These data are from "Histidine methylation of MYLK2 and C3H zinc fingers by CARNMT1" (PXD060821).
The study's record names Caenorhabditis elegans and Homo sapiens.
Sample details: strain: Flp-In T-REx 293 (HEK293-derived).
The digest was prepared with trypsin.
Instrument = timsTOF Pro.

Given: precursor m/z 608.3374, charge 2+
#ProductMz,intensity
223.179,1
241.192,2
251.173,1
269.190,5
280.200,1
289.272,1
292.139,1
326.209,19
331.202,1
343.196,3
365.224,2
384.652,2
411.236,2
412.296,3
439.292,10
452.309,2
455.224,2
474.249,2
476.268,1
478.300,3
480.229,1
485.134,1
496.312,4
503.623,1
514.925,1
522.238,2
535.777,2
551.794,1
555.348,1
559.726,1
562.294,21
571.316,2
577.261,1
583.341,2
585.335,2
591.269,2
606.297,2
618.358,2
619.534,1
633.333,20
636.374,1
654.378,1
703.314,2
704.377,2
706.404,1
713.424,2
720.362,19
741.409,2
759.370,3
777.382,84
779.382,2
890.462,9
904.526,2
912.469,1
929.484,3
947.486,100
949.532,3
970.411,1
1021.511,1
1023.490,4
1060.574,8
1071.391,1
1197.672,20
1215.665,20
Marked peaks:
  241.192 a2
  251.173 b2-H2O
  269.190 b2
  326.209 b3
  439.292 b4
  474.249 y11++
  478.300 b5-H2O
  496.312 b5
  555.348 a6
  562.294 y6
  583.341 b6
  633.333 y7
  636.374 b7-H2O
  654.378 b7
  720.362 y8
  741.409 b8
  759.370 y9-H2O
  777.382 y9
  890.462 y10
  929.484 y11-H2O
  947.486 y11
  1060.574 y12
  1215.665 precursor
Candidate: [+42.0106]-LLGLGSASGSVGR
Match probability: 80%
Measured neutral mass: 1214.660 Da